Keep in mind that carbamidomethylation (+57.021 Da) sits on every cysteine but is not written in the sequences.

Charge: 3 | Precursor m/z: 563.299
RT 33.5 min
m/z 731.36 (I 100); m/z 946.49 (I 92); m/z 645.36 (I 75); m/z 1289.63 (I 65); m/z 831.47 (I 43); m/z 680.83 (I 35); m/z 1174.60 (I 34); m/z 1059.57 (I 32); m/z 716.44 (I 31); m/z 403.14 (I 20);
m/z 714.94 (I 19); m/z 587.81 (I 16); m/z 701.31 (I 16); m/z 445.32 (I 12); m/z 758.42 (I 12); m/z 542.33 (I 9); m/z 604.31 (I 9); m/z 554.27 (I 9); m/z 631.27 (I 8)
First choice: LITADDLDDAAEKAVK, secure
Modifications: none | Elemental formula: C72H122N18O28 | Calculated mass: 1686.8676 Da | Explained intensity: 72% | Cleavages seen: 9 of 15 | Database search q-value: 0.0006
Peaks accounted for: 445.32 [y4] | 716.44 [y7] | 831.47 [y8] | 946.49 [y9] | 1059.57 [y10] | 1174.60 [y11] | 587.81 [y11(2+)] | 1289.63 [y12] | 680.83 [y13(2+)] | 731.36 [y14(2+)]

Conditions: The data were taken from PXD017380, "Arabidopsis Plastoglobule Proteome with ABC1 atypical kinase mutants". This one is from Arabidopsis thaliana. Sample details: strain: Col-0; time: 2.5 weeks growth; medium: soil, 16 hour photoperiod. Proteins were digested with trypsin. Analysis was carried out on Q Exactive.